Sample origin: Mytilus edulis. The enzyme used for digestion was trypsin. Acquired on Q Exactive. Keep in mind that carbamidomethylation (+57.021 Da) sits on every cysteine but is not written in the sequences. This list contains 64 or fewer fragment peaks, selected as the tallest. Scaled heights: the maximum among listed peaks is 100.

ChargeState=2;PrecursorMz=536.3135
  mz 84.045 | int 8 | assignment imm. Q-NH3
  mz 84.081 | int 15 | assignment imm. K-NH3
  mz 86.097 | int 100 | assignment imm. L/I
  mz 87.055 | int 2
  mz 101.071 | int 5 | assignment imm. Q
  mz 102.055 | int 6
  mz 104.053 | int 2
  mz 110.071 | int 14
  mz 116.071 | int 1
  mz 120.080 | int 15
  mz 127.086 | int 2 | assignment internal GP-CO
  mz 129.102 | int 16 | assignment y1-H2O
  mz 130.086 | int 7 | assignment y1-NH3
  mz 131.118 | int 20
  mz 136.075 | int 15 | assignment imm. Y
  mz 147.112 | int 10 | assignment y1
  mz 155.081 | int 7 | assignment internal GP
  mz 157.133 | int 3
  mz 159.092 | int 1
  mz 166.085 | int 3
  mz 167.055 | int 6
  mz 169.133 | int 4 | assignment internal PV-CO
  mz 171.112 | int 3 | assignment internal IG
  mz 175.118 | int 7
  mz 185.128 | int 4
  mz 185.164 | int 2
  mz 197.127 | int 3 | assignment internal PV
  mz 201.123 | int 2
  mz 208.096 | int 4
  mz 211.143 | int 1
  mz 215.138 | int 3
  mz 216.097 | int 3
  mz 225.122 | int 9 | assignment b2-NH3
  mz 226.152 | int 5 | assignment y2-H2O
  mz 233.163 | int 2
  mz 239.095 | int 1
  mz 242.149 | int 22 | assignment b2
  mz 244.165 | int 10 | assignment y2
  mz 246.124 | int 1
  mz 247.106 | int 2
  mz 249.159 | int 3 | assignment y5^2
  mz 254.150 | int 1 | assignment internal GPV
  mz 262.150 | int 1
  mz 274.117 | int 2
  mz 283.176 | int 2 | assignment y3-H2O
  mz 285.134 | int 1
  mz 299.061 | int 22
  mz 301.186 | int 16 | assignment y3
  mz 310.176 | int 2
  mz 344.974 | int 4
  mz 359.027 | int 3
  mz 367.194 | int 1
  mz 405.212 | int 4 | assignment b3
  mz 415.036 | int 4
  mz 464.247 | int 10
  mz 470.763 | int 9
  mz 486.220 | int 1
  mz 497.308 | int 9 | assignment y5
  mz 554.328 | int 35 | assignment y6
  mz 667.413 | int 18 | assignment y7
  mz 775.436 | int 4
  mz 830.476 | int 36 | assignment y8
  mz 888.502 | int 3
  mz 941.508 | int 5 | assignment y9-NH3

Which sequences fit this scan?
IQYIGPVGPK
Estimated probability: 99%
Runners-up: nothing close

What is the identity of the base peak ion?
The identity of the m/z 86.097 peak is imm. L/I: the immonium ion of leucine or isoleucine.

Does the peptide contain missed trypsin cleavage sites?
Zero.

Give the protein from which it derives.
ADPGK (MEDL_23858, A0A8S3RU46), residues 156 to 165.